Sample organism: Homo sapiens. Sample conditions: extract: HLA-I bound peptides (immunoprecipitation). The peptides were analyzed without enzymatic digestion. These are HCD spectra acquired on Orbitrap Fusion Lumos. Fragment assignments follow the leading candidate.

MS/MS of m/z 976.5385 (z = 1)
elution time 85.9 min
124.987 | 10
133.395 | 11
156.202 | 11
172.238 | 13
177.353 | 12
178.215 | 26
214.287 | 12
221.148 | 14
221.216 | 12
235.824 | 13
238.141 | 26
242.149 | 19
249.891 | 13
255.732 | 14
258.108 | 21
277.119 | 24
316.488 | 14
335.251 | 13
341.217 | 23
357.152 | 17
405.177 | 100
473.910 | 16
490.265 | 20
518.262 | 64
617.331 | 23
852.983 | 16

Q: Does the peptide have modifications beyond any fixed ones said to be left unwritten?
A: Nope.

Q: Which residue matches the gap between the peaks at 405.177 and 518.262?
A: The residue mass of leucine or isoleucine (L/I) is 113.084, which matches the gap of 113.085.

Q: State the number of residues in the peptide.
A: It has 8 residues.

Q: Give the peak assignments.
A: b2 (277.119), b3 (405.177), b4 (518.262), b5 (617.331), a4 (490.265), internal-QLV (341.217)

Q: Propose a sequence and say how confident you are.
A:
1) FEQLVVEL (confidence 95%)

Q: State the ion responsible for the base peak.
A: The ion b3 accounts for m/z 405.177: the first 3 residues (FEQ), charge 1+.

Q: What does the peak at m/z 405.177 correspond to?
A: mz=405.177; ion=b3; description=the first 3 residues (FEQ), charge 1+